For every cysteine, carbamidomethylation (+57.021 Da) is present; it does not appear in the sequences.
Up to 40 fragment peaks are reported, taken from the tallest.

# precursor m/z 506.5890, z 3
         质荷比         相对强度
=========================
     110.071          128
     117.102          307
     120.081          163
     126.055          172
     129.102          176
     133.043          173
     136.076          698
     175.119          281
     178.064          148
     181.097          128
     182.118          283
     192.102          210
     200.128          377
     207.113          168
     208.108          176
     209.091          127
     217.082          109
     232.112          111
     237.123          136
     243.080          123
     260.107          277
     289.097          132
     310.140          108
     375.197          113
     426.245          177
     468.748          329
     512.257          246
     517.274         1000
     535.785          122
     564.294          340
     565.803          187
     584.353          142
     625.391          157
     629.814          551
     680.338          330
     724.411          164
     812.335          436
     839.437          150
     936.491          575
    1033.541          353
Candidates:
#1 VCQPPPDVLHAER, probability 99%
PTMs: only the fixed ones
Chemical formula: C65H104N20O20S
Calculated monoisotopic mass: 1516.7456 Da
Mass error: -0.3 ppm
Matched intensity: 42%
Bonds covered: 9 of 12
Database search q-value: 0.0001
Order not shown by the fragments: V1-C2, V8-L9, A11-E12
Peak labels: 175.119 = y1 +R; 375.197 = y3 +AE; 512.257 = y4 +H; 724.411 = y6 +VL; 839.437 = y7 +D; 936.491 = y8 +P; 468.748 = y8^2+; 1033.541 = y9 +P; 517.274 = y9^2+; 565.803 = y10^2+ +P; 260.107 = b2 +VC; 232.112 = a2; 310.140 = internal PPD; 110.071 = immonium H; 133.043 = immonium C(cam)

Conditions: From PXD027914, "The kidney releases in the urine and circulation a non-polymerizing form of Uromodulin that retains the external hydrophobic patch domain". Sample: Homo sapiens. Recorded for this sample: material: urine; method: Orbitrap Exploris 480, FAIMS 3 compensation voltages, 180 min gradient. Enzyme: trypsin. Fragmentation: HCD.